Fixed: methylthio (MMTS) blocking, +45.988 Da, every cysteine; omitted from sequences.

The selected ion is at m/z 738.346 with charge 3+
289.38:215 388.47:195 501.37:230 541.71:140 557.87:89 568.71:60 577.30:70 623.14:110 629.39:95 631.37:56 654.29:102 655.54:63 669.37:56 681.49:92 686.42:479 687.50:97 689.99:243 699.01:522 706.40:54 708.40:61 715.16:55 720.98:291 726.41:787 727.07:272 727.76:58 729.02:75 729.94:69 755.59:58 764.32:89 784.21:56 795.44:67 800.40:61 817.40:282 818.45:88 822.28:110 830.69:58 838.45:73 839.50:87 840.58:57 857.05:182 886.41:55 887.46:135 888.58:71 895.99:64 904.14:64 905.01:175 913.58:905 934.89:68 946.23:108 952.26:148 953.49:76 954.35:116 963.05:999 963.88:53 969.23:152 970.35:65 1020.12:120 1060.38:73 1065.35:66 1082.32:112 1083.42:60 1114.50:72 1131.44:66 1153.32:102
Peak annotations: b17 2+ = 963.05 | b16 2+ = 913.58 | b12 2+ = 699.01 | y6 = 686.42 | y7 = 817.40 | b12-H2O 2+ = 689.99 | y4 = 501.37 | b15 2+ = 857.05 | b8 = 969.23 | b9 2+ = 541.71 | b18 2+ = 1020.12 | b9 = 1082.32 | b7 = 822.28 | y11 2+ = 623.14 | y8 = 946.23 | b10 = 1153.32 | y6 13C = 687.50 | y5 = 629.39 | b13 2+ = 764.32 | y7 13C = 818.45 | y15 2+ = 839.50 | y9 = 1060.38 | b10 2+ = 577.30 | y10 = 1131.44 | b8 13C = 970.35 | y16 2+ = 904.14 | b6 = 708.40 | y7-NH3 = 800.40 | b9 13C = 1083.42 | y6-NH3 = 669.37
Top candidate: QYDEATNFLANEMGQLVNR
Match probability: 99%
Formula: C94H145N27O33S | Calculated monoisotopic mass: 2212.0219 Da | Bonds covered: 15 of 18 | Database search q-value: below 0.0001 | From protein: Glycerol-3-phosphate dehydrogenase (BEMITA_LOCUS6908, A0A9P0F3C6) | Observed mass: 2212.016 Da

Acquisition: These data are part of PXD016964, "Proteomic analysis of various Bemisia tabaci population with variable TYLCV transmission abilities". The sample was prepared from Bemisia tabaci. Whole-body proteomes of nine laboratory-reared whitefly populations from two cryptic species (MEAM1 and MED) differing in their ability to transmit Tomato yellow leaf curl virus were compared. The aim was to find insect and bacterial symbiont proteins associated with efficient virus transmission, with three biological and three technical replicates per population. Sample conditions: material: whole adult insects; medium: cotton seedlings. Proteolysis: trypsin. The spectra were recorded on LTQ Orbitrap Velos. Low-resolution MS/MS; allow 0.5 m/z on fragment masses.